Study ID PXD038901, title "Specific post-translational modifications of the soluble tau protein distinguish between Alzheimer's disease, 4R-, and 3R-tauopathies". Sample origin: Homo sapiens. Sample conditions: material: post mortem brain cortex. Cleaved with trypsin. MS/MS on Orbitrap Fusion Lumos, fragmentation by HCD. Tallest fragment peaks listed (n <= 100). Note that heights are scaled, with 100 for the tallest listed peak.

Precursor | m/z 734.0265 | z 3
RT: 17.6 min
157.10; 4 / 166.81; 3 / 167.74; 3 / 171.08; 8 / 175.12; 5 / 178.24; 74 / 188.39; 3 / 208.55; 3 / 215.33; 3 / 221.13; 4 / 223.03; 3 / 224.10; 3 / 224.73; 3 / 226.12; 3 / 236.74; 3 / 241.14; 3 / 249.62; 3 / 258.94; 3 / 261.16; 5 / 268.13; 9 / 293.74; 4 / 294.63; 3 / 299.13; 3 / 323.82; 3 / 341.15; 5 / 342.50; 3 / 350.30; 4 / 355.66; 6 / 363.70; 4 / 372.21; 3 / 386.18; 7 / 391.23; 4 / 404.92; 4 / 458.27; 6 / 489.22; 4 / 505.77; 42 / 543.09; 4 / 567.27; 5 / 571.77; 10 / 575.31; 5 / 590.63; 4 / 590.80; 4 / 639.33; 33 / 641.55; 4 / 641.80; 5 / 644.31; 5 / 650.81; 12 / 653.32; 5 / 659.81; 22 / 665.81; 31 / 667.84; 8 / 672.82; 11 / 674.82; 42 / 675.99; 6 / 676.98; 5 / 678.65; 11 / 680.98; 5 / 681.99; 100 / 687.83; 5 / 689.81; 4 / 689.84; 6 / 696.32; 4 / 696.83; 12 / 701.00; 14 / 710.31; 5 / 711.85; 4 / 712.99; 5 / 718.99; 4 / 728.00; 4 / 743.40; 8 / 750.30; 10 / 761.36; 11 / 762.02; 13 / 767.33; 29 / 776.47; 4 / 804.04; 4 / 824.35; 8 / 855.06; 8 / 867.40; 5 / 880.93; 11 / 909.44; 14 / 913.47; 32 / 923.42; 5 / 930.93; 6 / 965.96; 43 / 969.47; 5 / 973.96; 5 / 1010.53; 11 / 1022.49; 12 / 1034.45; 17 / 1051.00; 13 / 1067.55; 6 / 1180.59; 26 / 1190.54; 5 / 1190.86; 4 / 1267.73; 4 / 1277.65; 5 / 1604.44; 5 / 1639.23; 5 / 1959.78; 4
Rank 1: VGP[+15.9949]P[+15.9949]GPSGNAGPP[+15.9949]GPP[+15.9949]GPAGKEGGK (leaning, 75%) or something else (doubtful, 25%)
Labelled peaks: 261.16 y3, 575.31 y6, 743.40 y8, 372.21 y8++, 913.47 y10, 1010.53 y11, 505.77 y11++, 1067.55 y12, 1180.59 y13, 590.80 y13++, 1277.65 y14, 639.33 y14++, 667.84 y15++, 880.93 y20++, 909.44 y21++, 965.96 y22++, 644.31 y22+++, 1022.49 y23++, 681.99 y23+++, 1051.00 y24++, 701.00 y24+++, 157.10 b2, 923.42 b11, 1190.54 b14, 226.12 int AGP, 268.13 int P[+15.9949]GP, 299.13 int GPSG, 341.15 int GP[+15.9949]P[+15.9949]G